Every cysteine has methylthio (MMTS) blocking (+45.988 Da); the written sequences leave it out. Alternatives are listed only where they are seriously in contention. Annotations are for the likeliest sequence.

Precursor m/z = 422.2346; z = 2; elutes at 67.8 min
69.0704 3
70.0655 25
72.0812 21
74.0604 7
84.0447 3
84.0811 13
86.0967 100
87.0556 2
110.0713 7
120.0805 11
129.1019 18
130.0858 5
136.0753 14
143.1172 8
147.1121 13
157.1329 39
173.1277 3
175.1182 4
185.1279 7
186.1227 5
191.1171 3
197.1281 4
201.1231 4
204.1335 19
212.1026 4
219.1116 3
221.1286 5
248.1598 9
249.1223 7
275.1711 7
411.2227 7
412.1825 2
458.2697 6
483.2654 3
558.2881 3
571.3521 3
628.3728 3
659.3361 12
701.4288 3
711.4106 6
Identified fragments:
- imm T, 74.06
- imm K-NH3, 84.08
- imm L/I, 86.10
- imm F, 120.08
- y1-H2O, 129.10
- y1-NH3, 130.09
- imm Y, 136.08
- y1, 147.11
- a2, 157.13
- b2, 185.13
- TF-CO internal, 221.13
- y2, 248.16
- TF internal, 249.12
- y3, 411.22
- TFY internal, 412.18
- y4, 558.29
- y5, 659.34
Peptide matches: {"AITFYTK": "99%"}
Modifications: none; Error: +1.0 ppm; Intensity explained: 65%; Bonds covered: 5 of 6; Residues whose order the peaks leave open: A1-I2

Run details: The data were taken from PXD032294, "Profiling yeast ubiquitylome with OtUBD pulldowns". Derived from Saccharomyces cerevisiae. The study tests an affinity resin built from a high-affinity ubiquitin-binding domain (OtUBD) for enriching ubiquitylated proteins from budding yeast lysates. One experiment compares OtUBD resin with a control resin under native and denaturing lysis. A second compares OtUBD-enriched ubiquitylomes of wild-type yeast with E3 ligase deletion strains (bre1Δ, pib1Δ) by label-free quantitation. Experimental condition: material: whole cell lysate, affinity pulldown eluate; medium: YPD; time: mid-exponential phase. Proteolysis was carried out with trypsin. Measurements were performed with Q Exactive as the instrument.